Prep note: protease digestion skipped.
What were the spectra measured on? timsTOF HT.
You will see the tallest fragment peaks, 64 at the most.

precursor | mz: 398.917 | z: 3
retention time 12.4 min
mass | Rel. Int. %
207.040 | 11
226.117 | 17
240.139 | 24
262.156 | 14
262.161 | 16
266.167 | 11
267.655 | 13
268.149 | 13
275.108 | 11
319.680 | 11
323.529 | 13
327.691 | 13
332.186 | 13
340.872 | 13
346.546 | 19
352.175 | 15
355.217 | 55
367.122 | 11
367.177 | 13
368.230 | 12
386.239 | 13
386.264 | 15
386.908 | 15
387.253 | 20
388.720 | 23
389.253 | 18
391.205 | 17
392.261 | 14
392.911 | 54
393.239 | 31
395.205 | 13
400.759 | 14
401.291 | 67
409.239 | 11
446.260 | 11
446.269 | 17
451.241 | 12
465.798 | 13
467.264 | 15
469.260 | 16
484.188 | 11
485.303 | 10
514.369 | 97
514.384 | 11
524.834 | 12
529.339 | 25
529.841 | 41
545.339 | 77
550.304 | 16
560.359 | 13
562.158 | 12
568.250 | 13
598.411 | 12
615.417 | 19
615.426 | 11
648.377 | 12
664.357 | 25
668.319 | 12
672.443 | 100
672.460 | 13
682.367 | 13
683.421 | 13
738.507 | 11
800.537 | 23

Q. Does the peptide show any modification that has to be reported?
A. No modifications to list.

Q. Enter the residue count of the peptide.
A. The peptide has 10 residues.

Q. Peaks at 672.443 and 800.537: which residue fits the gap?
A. The gap comes to 128.094. The residue that fits is lysine (K), residue mass 128.095.

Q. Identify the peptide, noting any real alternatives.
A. HKEKGTIRLL
Estimated probability: 99%

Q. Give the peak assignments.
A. b4^2 at 262.156; b6-H2O^2 at 332.186; internal-KEK-H2O at 368.230; internal-KEK at 386.239; b7-H2O^2 at 388.720; y7-NH3^2 at 392.261; parent-H2O^3 at 392.911; parent-NH3^3 at 393.239; b3 at 395.205; y3 at 401.291; b8-NH3^2 at 467.264; y4 at 514.369; y9^2 at 529.339; y5 at 615.417; y6 at 672.443; y7 at 800.537